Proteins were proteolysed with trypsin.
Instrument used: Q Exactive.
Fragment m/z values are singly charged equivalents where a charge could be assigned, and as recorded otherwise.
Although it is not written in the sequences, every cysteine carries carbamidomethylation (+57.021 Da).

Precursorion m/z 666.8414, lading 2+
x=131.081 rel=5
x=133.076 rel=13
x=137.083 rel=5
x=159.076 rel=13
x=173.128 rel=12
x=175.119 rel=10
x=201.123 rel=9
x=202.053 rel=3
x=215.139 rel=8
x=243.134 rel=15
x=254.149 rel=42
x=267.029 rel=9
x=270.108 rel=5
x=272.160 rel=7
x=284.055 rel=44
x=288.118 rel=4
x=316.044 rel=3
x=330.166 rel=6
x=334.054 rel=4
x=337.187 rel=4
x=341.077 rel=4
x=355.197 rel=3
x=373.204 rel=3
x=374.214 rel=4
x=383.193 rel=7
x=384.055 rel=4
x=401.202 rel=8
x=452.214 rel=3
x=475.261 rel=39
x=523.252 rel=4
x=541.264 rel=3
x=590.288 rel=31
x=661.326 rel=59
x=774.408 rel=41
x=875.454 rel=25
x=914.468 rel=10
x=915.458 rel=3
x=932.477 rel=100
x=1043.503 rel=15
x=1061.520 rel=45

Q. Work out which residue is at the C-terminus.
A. R = arginine.

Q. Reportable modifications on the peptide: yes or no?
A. The answer is no.

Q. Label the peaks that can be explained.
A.
175.119 → y1 +R
374.214 → y3 +QA
475.261 → y4 +T
590.288 → y5 +D
661.326 → y6 +A
774.408 → y7 +L
875.454 → y8 +T
932.477 → y9 +G
1061.520 → y10 +E
159.076 → b2 +AS
272.160 → b3 +L
401.202 → b4 +E
914.468 → y9-H2O
915.458 → y9-NH3
1043.503 → y10-H2O
254.149 → b3-H2O
383.193 → b4-H2O
541.264 → b6-H2O
131.081 → a2
373.204 → a4
173.128 → int(SL-CO)
201.123 → int(SL)
215.139 → int(TL)
243.134 → int(LE)
270.108 → int(EGT-H2O)
288.118 → int(EGT)
330.166 → int(SLE)

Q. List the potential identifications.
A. ASLEGTLADTQAR
Estimated probability: 99%
Runners-up: -